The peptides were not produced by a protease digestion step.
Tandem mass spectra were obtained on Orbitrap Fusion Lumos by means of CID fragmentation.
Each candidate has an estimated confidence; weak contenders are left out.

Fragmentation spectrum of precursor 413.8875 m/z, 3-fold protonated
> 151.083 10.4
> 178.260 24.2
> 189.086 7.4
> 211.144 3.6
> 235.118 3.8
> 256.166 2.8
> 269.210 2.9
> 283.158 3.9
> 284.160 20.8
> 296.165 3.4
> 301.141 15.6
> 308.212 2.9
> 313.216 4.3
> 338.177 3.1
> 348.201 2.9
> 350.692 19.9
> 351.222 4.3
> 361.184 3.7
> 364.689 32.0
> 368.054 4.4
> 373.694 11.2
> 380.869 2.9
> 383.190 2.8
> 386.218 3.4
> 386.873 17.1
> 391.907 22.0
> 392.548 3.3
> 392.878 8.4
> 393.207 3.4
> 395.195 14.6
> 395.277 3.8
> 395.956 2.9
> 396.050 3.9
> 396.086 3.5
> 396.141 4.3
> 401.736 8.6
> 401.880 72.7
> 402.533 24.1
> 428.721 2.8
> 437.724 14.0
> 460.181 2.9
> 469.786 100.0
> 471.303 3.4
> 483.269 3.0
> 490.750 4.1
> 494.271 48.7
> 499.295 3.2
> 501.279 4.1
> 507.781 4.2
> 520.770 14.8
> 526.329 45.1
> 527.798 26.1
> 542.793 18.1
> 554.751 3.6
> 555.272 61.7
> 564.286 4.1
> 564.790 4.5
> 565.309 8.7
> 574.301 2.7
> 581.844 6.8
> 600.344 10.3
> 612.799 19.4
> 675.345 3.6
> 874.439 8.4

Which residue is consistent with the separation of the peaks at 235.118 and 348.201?
The gap equals 113.083 and corresponds to leucine or isoleucine (L/I), which has a residue mass of 113.084.

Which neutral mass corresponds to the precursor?
1238.641 Da [(m/z − 1.00728) × 3].

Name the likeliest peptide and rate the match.
HPLPETAVRGY [99%]

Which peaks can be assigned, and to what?
494.271 = y(4), 364.689 = b(7)-H2O^2, 542.793 = y(10)-H2O^2, 437.724 = y(8)-H2O^2, 373.694 = b(7)^2, 565.309 = y(5), 874.439 = y(8)-H2O, 501.279 = b(9)^2, 283.158 = y(5)^2, 235.118 = b(2), 675.345 = b(6), 338.177 = b(6)^2, 348.201 = b(3), 574.301 = b(5)

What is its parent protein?
Pre-mRNA-splicing factor SYF1 (XAB2, Q9HCS7), residues 159 to 169.

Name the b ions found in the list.
b2, b3, b5, b6, b7 and b9.

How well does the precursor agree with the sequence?
We calculate m/z 413.8875, so the error is -0.1 ppm.

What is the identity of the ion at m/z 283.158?
m/z 283.158 is labelled y(5)^2, which refers to the last 5 residues (AVRGY), charge 2+.